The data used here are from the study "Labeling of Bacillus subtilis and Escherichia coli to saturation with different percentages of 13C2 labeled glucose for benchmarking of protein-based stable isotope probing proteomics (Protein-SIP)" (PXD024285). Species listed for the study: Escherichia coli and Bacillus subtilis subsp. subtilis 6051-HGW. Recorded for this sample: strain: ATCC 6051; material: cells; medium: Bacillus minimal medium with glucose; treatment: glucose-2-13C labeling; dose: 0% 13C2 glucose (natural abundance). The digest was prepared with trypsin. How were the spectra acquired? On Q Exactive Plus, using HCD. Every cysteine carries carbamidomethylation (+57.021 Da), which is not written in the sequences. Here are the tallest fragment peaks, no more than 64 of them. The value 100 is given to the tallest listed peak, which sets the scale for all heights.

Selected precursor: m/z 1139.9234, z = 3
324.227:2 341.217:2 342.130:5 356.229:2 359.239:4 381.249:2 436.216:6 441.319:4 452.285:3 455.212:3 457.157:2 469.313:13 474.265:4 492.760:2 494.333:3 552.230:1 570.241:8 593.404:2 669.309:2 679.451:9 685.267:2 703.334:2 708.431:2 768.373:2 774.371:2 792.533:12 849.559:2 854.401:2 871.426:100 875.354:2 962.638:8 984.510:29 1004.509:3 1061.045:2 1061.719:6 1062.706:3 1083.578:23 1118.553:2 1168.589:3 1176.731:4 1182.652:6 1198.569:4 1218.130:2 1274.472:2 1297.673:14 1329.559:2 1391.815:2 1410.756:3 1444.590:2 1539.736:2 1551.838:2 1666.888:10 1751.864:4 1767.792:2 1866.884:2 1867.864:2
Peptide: KLNIPIIGIVDTNCDPDEIDVVIPANDDAIR, confident
Formula: C148H245N39O51S
Precursor error: -0.4 ppm
Explained intensity: 91%
Bonds covered: 21 of 30
Protein: Small ribosomal subunit protein uS2 (rpsB, P21464)
Protein positions: 178-208
Protein's organism: Bacillus subtilis
Neutral mass: 3416.748 Da
Residues the ladder does not order: K1-N3, P5-I6, T12-N13, P16-E18, N26-D27, A29-R31
Fragment matches: 359.24 y3 | 474.27 y4 | 703.33 y6 | 774.37 y7 | 871.43 y8 | 436.22 y8++ | 984.51 y9 | 492.76 y9++ | 1083.58 y10 | 1182.65 y11 | 1297.67 y12 | 1410.76 y13 | 1751.86 y16 | 1866.88 y17 | 356.23 b3 | 469.31 b4 | 679.45 b6 | 792.53 b7 | 849.56 b8 | 962.64 b9 | 1061.72 b10 | 1176.73 b11 | 1391.82 b13 | 1551.84 b14 | 1666.89 b15 | 1004.51 b18++ | 1061.05 b19++ | 1118.55 b20++ | 854.40 y8-NH3 | 452.29 b4-NH3 | 441.32 a4 | 324.23 internal-IPI | 341.22 internal-LNI | 342.13 internal-PDE | 381.25 internal-PIIG | 455.21 internal-PDEI | 457.16 internal-DPDE | 494.33 internal-PIIGI | 570.24 internal-PDEID | 593.40 internal-PIIGIV | 669.31 internal-PDEIDV